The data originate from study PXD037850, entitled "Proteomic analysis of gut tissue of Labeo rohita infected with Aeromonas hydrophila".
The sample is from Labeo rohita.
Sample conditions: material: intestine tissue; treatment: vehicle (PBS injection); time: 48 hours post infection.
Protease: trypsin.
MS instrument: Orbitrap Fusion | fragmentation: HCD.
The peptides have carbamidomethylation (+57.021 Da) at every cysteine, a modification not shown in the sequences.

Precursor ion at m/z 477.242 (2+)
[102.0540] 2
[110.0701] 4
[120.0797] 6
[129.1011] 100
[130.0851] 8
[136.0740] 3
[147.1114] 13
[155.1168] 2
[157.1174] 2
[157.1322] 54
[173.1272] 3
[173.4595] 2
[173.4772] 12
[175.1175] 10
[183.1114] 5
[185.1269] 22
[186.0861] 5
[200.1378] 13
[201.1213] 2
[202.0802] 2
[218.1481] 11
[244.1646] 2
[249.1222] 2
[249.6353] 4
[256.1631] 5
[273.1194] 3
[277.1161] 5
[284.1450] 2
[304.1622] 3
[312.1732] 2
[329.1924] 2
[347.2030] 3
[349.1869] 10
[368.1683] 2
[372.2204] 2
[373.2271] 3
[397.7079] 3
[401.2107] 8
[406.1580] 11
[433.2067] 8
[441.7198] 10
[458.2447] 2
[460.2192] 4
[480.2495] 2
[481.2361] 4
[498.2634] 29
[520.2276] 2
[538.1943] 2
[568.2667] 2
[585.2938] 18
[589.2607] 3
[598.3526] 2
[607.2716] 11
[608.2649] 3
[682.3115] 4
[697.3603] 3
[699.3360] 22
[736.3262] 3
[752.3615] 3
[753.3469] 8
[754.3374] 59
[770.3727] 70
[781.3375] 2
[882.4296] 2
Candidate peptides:
1. AKFEEMAK - 0.99
PTMs: none; Formula: C42H68N10O13S; Monoisotopic mass: 952.4688 Da; Intensity explained: 46%; Bonds covered: 6 of 7; Neutral mass: 952.469 Da
Peak identities: y1 = 147.11; y2 = 218.15; y3 = 349.19; y5 = 607.27; y6 = 754.34; y7 = 882.43; y7++ = 441.72; b2 = 200.14; b3 = 347.20; b6 = 736.33; y1-H2O = 129.10; y1-NH3 = 130.09; y2-NH3 = 201.12; y4-H2O = 460.22; y5-H2O = 589.26; y7-NH3++ = 433.21; b2-NH3 = 183.11; b3-H2O = 329.19; int FEE = 406.16; immonium E = 102.05; immonium F = 120.08
Likely interfering peptide: AIANSPPER (2+), giving y1 = 175.12; b2 = 185.13; b3 = 256.16; y3 = 401.21; y4 = 498.26; y5 = 585.29; y6 = 699.34; y7 = 770.37